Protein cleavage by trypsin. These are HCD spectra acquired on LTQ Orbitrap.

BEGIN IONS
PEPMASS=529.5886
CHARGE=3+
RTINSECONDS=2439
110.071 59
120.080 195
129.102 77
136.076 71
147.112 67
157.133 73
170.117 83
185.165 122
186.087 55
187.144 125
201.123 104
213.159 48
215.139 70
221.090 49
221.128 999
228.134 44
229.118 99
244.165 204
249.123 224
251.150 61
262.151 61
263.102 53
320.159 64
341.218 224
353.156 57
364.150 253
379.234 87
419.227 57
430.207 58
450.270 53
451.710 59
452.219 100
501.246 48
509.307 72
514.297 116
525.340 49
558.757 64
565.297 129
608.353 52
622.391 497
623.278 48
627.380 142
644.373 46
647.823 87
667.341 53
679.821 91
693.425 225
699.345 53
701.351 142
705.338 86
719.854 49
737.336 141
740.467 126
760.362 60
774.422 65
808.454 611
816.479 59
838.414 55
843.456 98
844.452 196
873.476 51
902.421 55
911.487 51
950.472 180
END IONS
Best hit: IDLEDVHM[Oxidation]NIESR, high
Modifications: oxidation on M8
Formula: C65H107N19O25S
Calculated monoisotopic mass: 1585.7406 Da
Share of listed intensity explained: 14%
Backbone bonds with an ion: 7 of 12
Observed mass: 1585.744 Da
Assigned peaks: 110.071: imm H, 201.123: a2, 229.118: b2, 262.151: y2, 451.710: y7²⁺, 501.246: y8²⁺, 558.757: y9²⁺, 623.278: y10²⁺, 647.823: y11-CH4SO²⁺, 679.821: y11²⁺, 705.338: y12-CH4SO²⁺, 737.336: y12²⁺, 838.414: y7-CH4SO, 902.421: y7
Apparently also in the isolation window: TFDAPPALPK, charge 2, m/z 528.79; its peaks: 147.112: y1, 244.165: y2, 249.123: b2, 364.150: b3, 525.340: y5, 622.391: y6, 693.425: y7, 808.454: y8